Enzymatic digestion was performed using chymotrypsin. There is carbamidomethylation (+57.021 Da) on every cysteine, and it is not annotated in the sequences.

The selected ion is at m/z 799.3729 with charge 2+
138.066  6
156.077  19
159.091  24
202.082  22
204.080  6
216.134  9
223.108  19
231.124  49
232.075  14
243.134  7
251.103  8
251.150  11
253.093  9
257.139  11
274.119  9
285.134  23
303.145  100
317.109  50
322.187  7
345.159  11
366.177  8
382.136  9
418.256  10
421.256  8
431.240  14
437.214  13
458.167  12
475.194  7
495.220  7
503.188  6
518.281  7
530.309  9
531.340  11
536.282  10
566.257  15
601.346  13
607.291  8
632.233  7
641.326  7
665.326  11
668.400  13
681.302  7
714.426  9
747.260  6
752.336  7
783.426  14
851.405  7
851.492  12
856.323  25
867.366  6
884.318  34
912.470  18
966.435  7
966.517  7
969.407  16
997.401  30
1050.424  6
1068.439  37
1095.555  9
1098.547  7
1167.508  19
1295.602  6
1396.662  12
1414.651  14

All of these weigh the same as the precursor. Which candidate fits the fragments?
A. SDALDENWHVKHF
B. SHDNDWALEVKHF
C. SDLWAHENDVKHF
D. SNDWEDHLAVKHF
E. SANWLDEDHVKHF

It is D, SNDWEDHLAVKHF.

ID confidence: confident, 99%
Ion assignments: 159.091 immonium W, 202.082 b2, 251.150 int HL, 253.093 int DH, 285.134 y2-H2O, 303.145 y2, 317.109 b3, 322.187 int HLA, 366.177 int DHL, 382.136 int EDH, 421.256 int HLAV, 431.240 y3, 437.214 int DHLA, 475.194 a4, 495.220 int EDHL, 503.188 b4, 530.309 y4, 601.346 y5, 632.233 b5, 641.326 y10++, 714.426 y6, 747.260 b6, 851.492 y7, 856.323 a7, 884.318 b7, 966.517 y8, 969.407 a8, 997.401 b8, 1050.424 b9-H2O, 1068.439 b9, 1095.555 y9, 1167.508 b10, 1295.602 b11, 1396.662 y11, 1414.651 b12-H2O